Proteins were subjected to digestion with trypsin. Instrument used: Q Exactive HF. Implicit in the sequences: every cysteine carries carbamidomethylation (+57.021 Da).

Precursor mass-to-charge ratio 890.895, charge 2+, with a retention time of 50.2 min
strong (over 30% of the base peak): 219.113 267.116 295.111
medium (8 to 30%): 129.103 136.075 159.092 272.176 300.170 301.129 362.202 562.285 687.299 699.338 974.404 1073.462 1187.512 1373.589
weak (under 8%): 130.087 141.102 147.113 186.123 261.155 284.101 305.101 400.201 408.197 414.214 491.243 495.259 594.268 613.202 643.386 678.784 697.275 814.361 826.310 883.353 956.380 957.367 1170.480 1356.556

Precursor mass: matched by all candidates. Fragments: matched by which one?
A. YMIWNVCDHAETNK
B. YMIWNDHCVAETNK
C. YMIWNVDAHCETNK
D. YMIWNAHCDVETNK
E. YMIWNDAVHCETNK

A, peptide YMIWNVCDHAETNK. Matched b and y ions: 15 for A, 12 for B, 12 for C, 11 for D and 11 for E.

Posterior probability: 0.99
Identified fragments: y1-H2O = 129.10; y1-NH3 = 130.09; imm. Y = 136.08; y1 = 147.11; imm. W = 159.09; y2 = 261.16; a2 = 267.12; int(IW-CO) = 272.18; b2 = 295.11; int(IW) = 300.17; int(WN) = 301.13; y3 = 362.20; b3 = 408.20; int(IWN) = 414.21; y4 = 491.24; y5 = 562.29; b4 = 594.27; y11-NH3++ = 678.78; y11++ = 687.30; y6 = 699.34; y7 = 814.36; y8-H2O = 956.38; y8-NH3 = 957.37; y8 = 974.40; y9 = 1073.46; y10-NH3 = 1170.48; y10 = 1187.51; y11-NH3 = 1356.56; y11 = 1373.59